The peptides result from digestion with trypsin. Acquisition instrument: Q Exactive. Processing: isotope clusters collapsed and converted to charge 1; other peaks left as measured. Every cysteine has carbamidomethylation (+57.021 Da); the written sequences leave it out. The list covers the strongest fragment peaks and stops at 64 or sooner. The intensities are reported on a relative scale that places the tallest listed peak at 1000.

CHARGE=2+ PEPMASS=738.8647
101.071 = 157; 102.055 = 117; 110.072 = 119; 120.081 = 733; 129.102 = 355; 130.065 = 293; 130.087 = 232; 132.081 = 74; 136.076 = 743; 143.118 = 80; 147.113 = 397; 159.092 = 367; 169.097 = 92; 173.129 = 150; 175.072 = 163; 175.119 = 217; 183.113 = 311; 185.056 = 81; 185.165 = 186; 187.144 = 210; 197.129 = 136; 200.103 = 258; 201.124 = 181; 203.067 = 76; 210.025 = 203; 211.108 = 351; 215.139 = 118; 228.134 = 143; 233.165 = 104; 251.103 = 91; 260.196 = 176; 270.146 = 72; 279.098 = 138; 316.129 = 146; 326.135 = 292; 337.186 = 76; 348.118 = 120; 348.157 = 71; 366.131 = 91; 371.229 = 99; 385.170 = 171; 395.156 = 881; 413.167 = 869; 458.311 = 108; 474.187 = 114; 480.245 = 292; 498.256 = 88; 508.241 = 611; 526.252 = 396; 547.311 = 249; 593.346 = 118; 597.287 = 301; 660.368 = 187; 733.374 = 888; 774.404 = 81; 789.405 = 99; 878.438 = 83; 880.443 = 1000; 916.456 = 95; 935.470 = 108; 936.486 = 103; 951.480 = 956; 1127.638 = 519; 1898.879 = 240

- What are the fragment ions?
  147.113 -> y1 +K | 260.196 -> y2 +L | 547.311 -> y5 +SAE | 733.374 -> y7 +GE | 880.443 -> y8 +F | 951.480 -> y9 +A | 211.108 -> b2 +[Gln->pyro-Glu]-QV | 326.135 -> b3 +D | 413.167 -> b4 +S | 526.252 -> b5 +L | 597.287 -> b6 +A | 129.102 -> y1-H2O | 130.087 -> y1-NH3 | 371.229 -> y3-H2O | 395.156 -> b4-H2O | 508.241 -> b5-H2O | 183.113 -> a2 | 385.170 -> a4 | 498.256 -> a5 | 173.129 -> internal SL-CO | 175.072 -> internal DS-CO | 185.056 -> internal DS-H2O | 201.124 -> internal SL | 203.067 -> internal DS | 101.071 -> imm. Q | 102.055 -> imm. E | 120.081 -> imm. F

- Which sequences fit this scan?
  {"[Gln->pyro-Glu]-QVDSLAFGESAELK": 0.99}